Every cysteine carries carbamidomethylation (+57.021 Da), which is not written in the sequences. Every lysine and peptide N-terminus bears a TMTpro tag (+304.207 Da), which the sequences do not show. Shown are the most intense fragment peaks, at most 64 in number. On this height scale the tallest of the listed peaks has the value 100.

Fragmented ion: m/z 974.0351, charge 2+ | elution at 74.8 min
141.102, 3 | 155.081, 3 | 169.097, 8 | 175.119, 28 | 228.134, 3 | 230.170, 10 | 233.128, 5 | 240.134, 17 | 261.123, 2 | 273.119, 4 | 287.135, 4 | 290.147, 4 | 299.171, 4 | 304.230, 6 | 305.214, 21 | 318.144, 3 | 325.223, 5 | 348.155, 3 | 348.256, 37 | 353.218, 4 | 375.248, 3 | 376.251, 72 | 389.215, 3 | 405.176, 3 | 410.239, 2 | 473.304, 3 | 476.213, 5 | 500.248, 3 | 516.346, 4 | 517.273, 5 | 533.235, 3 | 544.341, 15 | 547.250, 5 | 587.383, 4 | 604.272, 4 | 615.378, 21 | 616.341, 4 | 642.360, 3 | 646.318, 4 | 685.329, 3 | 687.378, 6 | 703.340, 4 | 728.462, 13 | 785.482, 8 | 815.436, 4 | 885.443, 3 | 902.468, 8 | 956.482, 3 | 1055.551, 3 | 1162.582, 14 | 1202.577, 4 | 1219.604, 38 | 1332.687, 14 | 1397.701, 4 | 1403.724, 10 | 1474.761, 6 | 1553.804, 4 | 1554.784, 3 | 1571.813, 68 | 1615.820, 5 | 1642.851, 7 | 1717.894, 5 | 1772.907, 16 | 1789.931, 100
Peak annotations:
- 141.102: PA-CO internal
- 155.081: GP internal
- 169.097: PA internal
- 175.119: y1
- 228.134: VQ internal
- 233.128: PY-CO internal
- 240.134: PAA internal
- 261.123: PY internal
- 273.119: y2-NH3
- 287.135: SQA internal
- 290.147: y2
- 299.171: QAV internal
- 305.214: cleaved tag
- 318.144: GPY internal
- 348.155: PYS internal
- 348.256: a1
- 353.218: PAAI internal
- 376.251: b1
- 389.215: y3
- 405.176: GPYS internal
- 410.239: PAAIG internal
- 473.304: b2
- 476.213: PYSQ internal
- 500.248: y4-NH3
- 516.346: a3
- 517.273: y4
- 544.341: b3
- 547.250: PYSQA internal
- 587.383: a4
- 615.378: b4
- 616.341: y5
- 646.318: PYSQAV internal
- 687.378: y6
- 728.462: b5
- 785.482: b6
- 815.436: y7
- 885.443: y8-NH3
- 902.468: y8
- 1162.582: y10
- 1202.577: y11-NH3
- 1219.604: y11
- 1332.687: y12
- 1403.724: y13
- 1474.761: y14
- 1553.804: y15-H2O
- 1554.784: y15-NH3
- 1571.813: y15
Candidate sequences: {"APAAIGPYSQAVQVDR": 0.99}
Chemical formula: C80[13C]7H140N22[15N]2O26
Error: +0.5 ppm
Explained intensity: 73%
Source protein: 2-iminobutanoate/2-iminopropanoate deaminase (Rida, P52760)
Position in protein: 14-29
Precursor neutral mass: 1946.056 Da

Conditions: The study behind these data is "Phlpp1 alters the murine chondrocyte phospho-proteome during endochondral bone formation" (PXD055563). Organism(s): Mus musculus. Sample conditions: material: chondrocytes; extract: total protein (unenriched); fraction: 03. For digestion, trypsin was used. The instrument was Orbitrap Fusion Lumos.